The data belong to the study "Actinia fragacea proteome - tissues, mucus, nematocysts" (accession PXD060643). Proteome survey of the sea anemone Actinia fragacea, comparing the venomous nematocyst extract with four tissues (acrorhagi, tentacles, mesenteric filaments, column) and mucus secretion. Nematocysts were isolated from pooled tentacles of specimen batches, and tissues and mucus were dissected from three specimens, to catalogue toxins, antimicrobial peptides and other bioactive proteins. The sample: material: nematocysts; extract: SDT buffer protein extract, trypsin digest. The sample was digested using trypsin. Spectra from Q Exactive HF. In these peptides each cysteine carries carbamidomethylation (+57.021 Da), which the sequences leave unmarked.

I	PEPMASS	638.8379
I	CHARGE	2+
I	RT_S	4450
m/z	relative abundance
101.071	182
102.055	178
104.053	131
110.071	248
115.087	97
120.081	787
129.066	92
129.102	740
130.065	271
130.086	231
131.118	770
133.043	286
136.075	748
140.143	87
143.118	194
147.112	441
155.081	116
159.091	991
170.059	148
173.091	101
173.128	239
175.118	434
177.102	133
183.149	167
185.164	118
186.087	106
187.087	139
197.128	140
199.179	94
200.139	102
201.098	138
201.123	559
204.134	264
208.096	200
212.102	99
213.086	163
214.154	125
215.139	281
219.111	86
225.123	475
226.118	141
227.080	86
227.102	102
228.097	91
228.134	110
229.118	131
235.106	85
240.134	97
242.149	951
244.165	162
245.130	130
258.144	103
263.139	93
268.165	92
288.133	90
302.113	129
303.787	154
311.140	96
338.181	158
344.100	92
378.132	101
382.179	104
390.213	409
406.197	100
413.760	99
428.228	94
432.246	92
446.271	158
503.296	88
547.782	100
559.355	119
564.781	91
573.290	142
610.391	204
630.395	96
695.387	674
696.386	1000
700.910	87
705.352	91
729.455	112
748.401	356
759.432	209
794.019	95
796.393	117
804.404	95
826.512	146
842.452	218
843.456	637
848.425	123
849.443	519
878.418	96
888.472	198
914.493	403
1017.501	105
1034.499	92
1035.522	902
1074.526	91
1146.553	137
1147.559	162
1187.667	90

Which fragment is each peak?
W immonium 159.091, b2 242.149, y9 1035.522, y1-18 129.102, y8 849.443, b2-17 225.123, y1 147.112, y3 390.213, y7 748.401, y2 204.134, y1-17 130.086, Q immonium 101.071, y10-17+i 1147.559, y10-18^2 573.290, y10-17 1146.553, a2 214.154, b3 428.228, y4 503.296

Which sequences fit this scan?
LQWTGTSLWGK 99%

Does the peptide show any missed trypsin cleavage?
There are none.